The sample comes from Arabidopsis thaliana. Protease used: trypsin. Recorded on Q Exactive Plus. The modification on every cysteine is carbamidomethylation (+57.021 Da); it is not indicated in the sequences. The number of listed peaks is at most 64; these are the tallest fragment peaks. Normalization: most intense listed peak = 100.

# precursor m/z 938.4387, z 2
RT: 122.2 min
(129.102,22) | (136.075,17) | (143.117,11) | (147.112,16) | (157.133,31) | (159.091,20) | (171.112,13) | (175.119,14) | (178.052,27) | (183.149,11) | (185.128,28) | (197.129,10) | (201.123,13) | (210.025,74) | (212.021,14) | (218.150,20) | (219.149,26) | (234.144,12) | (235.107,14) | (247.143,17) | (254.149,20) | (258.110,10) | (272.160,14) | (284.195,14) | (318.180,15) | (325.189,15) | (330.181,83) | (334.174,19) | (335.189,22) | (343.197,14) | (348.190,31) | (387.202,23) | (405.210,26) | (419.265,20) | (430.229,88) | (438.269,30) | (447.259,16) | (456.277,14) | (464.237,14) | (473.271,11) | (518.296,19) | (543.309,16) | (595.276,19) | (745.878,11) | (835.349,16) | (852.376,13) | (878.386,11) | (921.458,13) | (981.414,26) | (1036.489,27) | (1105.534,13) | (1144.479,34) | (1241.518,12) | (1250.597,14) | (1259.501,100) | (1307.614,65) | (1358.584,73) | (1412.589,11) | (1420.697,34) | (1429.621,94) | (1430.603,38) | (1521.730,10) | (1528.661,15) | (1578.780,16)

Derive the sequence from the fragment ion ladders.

The 2+ precursor ion, m/z 938.4387, has neutral mass 1874.863 Da.

Reading the y ions from the C-terminus, with water plus a proton (19.018) as the start:
y1 147.112: +128.094 = K
y2 234.144: +87.032 = S
y3 335.189: +101.045 = T
y4 464.237: +129.048 = E
y5 595.276: +131.039 = M
y7 852.376: +257.100 = a mass that would fit A + W, or C(+57.02) + P, or E + Q
y8 981.414: +129.038 = E
y9 1144.479: +163.065 = Y
y10 1259.501: +115.022 = D
y11 1358.584: +99.083 = V
y12 1429.621: +71.037 = A
Last y -> MH+ (whole peptide): 446.25 = an unresolved gap

Reading from the N-terminal end, the b series starts at a proton (1.007):
b2 201.123: +200.116 = a mass that would fit L/I + S, or T + V
b3 348.190: +147.067 = F
b4 447.259: +99.069 = V
b5 518.296: +71.037 = A

These steps get as far as {200.116}FVAVDYE{257.100}METSK, leaving the gaps open.

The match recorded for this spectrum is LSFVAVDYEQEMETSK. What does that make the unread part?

The gap of 200.116 is LS, calculated 200.116.
The gap of 257.100 is QE, calculated 257.101.
The whole peptide comes to 1874.861 Da, against 1874.863 measured.

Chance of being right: 0.99
Fragment annotation: 1259.50 = y10, 1429.62 = y12, 330.18 = b3-H2O, 1358.58 = y11, 1144.48 = y9, 348.19 = b3, 405.21 = int(SFVA), 981.41 = y8, 219.15 = int(FV-CO), 129.10 = y1-H2O, 335.19 = y3, 419.27 = a4, 334.17 = int(SFV), 518.30 = b5, 595.28 = y5, 136.08 = Imm-Y, 247.14 = int(FV), 147.11 = y1, 447.26 = b4, 835.35 = y7-NH3, 318.18 = int(FVA), 1528.66 = y13, 235.11 = int(SF), 464.24 = y4, 852.38 = y7, 201.12 = b2, 171.11 = int(VA), 234.14 = y2, 143.12 = int(VA-CO), 1412.59 = y12-NH3, 258.11 = int(EQ)
Another precursor seems to contribute: AIIGTIGDVDSYQLPDAK/2 at m/z 938.49, with 185.13 = b2, 218.15 = y2, 430.23 = y4, 456.28 = b5, 543.31 = y5, 1036.49 = y9, 1307.61 = y12, 1420.70 = y13, 1521.73 = y14